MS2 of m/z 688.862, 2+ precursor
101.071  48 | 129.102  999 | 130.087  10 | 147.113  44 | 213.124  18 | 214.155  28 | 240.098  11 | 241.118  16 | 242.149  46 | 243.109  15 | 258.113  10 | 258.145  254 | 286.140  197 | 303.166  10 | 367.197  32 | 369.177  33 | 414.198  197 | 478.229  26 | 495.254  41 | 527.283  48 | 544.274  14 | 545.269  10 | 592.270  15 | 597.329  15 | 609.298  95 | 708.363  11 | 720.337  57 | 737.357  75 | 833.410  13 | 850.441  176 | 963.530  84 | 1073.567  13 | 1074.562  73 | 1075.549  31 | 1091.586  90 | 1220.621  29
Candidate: [Carbamidomethyl]-VEQILQNQGYK (confidence 80%)
Neutral mass: 1375.709 Da
What each peak is: 129.10 is a1, 258.15 is a2, 286.14 is b2, 414.20 is b3, 850.44 is y7, 609.30 is y5, 1091.59 is y9, 963.53 is y8, 737.36 is y6, 1074.56 is y9-NH3, 720.34 is y6-NH3, 101.07 is Q immonium, 527.28 is b4, 242.15 is internal QI, 147.11 is y1, 495.25 is y4, 367.20 is y3, 1220.62 is y10, 214.16 is internal QI-CO, 478.23 is y4-NH3, 243.11 is internal QN, 592.27 is y5-NH3, 833.41 is y7-NH3, 130.09 is y1-NH3

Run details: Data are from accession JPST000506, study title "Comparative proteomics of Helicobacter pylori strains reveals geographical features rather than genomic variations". The proteins underwent trypsin digestion.